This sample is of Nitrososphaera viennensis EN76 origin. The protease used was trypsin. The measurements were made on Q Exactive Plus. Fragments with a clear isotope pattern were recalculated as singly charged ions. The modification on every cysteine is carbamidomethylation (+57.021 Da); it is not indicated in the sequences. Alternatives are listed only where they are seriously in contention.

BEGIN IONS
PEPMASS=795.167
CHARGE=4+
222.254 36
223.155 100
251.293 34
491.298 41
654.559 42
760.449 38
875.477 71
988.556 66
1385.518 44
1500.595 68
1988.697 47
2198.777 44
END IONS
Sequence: IGAWDLSGLVKDPAGSEFAQFLDSIEGKVK, probability 60%; alternatively none of these, probability 40%
Measured neutral mass: 3176.639 Da
Peaks accounted for: 760.449 -> y(7) | 875.477 -> y(8) | 988.556 -> y(9)